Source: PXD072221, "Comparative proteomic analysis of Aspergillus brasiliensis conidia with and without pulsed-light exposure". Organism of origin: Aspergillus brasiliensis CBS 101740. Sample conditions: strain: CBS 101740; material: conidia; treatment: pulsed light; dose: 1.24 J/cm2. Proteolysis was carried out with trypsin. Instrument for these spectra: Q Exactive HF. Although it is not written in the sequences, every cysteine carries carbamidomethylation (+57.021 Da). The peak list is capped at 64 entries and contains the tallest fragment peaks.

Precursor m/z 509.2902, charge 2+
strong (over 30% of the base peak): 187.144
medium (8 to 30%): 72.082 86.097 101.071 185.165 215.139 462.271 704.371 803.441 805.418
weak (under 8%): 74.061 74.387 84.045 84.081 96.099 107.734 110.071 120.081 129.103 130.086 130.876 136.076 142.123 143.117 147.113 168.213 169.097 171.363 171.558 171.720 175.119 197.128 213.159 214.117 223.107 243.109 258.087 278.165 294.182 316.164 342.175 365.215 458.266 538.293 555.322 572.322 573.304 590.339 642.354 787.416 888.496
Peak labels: 147.113 [y1], 294.182 [y2], 365.215 [y3], 462.271 [y4], 704.371 [y6], 803.441 [y7], 215.139 [b2], 129.103 [y1-H2O], 130.086 [y1-NH3], 573.304 [y5-NH3], 197.128 [b2-H2O], 538.293 [b5-H2O], 74.061 [a1], 187.144 [a2], 169.097 [PA internal], 185.165 [IV-CO internal], 213.159 [IV internal], 214.117 [VN internal], 243.109 [NQ internal], 316.164 [PAF internal], 342.175 [VNQ internal], 72.082 [Imm-V], 84.045 [Imm-Q-NH3], 84.081 [Imm-K-NH3], 86.097 [Imm-L/I], 101.071 [Imm-Q], 120.081 [Imm-F]
Candidates, best first: {"TIVNQPAFK": "99%"}
Modified residues: none
Molecular formula: C47H76N12O13
Monoisotopic mass: 1016.5655 Da
Precursor mass error: +0.4 ppm
Backbone bonds with an ion: 6 of 8
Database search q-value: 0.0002
Source protein: Elongation factor 1-gamma (ASPBRDRAFT_132450, A0A1L9UBW1)
Position in protein: 196-204
Protein's organism: Aspergillus brasiliensis
Neutral mass: 1016.566 Da